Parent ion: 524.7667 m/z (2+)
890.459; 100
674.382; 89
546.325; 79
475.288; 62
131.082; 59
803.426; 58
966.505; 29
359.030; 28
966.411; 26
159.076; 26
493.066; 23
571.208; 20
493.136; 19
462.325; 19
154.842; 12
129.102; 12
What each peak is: [(129.102, "y1-18"), (131.082, "a2"), (159.076, "b2"), (475.288, "y4"), (546.325, "y5"), (674.382, "y6"), (803.426, "y7"), (890.459, "y8")]
Top candidate: SASEQASQLK (0.99)
Formula: C42H73N13O18
Theoretical neutral mass: 1047.5197 Da
Precursor mass error: -0.8 ppm
Cleavages seen: 5 of 9
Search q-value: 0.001
Order taken from the database: S1-A2, S7-K10

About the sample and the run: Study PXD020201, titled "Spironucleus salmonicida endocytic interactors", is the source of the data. The specimen is from Spironucleus salmonicida. Experimental condition: extract: native anti-HA co-immunoprecipitation eluate. Proteolysis was carried out with trypsin. The mass spectrometer was Orbitrap Fusion Lumos.